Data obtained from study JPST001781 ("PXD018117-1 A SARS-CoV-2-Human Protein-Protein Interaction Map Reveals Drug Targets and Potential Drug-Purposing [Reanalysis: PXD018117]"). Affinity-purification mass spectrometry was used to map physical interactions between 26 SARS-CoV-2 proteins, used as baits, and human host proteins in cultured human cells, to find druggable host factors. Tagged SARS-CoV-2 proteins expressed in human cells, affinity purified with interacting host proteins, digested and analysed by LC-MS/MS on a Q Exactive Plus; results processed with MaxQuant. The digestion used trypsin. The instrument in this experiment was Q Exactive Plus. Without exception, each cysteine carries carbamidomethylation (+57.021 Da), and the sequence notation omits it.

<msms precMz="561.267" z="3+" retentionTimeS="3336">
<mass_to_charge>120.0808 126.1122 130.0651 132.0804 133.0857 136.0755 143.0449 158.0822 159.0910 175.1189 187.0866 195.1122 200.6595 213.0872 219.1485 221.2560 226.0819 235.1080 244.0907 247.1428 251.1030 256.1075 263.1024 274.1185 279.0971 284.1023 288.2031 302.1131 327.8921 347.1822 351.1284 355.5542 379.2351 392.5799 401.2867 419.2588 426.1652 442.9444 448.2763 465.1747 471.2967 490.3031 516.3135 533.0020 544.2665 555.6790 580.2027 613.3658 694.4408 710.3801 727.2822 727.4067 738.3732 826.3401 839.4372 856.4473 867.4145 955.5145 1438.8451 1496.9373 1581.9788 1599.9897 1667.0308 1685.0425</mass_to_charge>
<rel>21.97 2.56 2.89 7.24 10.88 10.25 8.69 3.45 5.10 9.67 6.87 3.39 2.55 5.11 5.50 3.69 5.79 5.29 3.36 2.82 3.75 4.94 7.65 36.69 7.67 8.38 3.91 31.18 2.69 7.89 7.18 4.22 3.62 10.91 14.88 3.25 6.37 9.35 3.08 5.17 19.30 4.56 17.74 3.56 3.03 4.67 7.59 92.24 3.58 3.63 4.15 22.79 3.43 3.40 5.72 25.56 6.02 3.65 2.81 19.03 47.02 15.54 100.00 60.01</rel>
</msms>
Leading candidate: DWYDFVENPDILR
Match confidence: 0.99
Modified residues: none
Elemental formula: C78H108N18O24
Theoretical neutral mass: 1680.7784 Da
Share of listed intensity explained: 48%
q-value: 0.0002
Residues whose order the peaks leave open: D1-W2
Fragment annotation:
y1: 175.1189
y2: 288.2031
y3: 401.2867
y4: 516.3135
y5: 613.3658
y6: 727.4067
y7: 856.4473
y8: 955.5145
b2: 302.1131
b3: 465.1747
b4: 580.2027
b6: 826.3401
y6-NH3: 710.3801
b2-H2O: 284.1023
a2: 274.1185
PD internal: 213.0872
FV-CO internal: 219.1485
EN-H2O internal: 226.0819
DF-CO internal: 235.1080
EN internal: 244.0907
FV internal: 247.1428
YD-CO internal: 251.1030
DF internal: 263.1024
YD internal: 279.0971
YDF internal: 426.1652
immonium F: 120.0808
immonium Y: 136.0755
immonium W: 159.0910